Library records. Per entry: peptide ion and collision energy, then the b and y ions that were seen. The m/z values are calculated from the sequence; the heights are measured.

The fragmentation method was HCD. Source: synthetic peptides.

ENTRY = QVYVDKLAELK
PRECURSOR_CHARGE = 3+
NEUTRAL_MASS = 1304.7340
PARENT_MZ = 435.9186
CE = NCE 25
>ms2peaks
> 147.113 16 (y1)
> 228.134 7 (b2)
> 260.197 44 (y2)
> 287.184 6 (y5^2)
> 351.231 21 (y6^2)
> 389.239 6 (y3)
> 408.745 44 (y7^2)
> 458.279 57 (y8^2)
> 460.277 43 (y4)
> 539.811 100 (y9^2)
> 573.361 32 (y5)
> 580.322 4 (b10^2)
> 589.345 10 (y10^2)
> 701.456 7 (y6)
> 816.483 22 (y7)
> 915.551 3 (y8)

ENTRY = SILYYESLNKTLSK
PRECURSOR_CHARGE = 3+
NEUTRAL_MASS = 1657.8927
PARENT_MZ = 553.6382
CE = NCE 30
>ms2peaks
> 147.113 8 (y1)
> 201.123 52 (b2)
> 234.145 16 (y2)
> 314.207 9 (b3)
> 347.229 4 (y3)
> 445.769 9 (y8^2)
> 448.277 7 (y4)
> 510.290 8 (y9^2)
> 576.372 5 (y5)
> 591.822 62 (y10^2)
> 673.354 67 (y11^2)
> 690.414 14 (y6)
> 729.896 100 (y12^2)
> 803.499 8 (y7)
> 890.531 27 (y8)
> 1019.573 26 (y9)
> 1182.636 27 (y10)

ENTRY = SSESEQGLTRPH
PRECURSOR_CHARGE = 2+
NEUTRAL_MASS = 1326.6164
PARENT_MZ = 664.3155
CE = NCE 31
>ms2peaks
> 156.077 15 (y1)
> 175.071 6 (b2)
> 253.130 100 (y2)
> 304.114 6 (b3)
> 391.146 4 (b4)
> 404.725 3 (y7^2)
> 409.231 6 (y3)
> 510.278 17 (y4)
> 512.762 7 (y9^2)
> 520.189 4 (b5)
> 577.283 4 (y10^2)
> 620.799 3 (y11^2)
> 623.362 7 (y5)
> 680.384 32 (y6)
> 808.442 19 (y7)
> 937.485 8 (y8)
> 1024.517 11 (y9)
> 1075.501 8 (b10)
> 1153.560 3 (y10)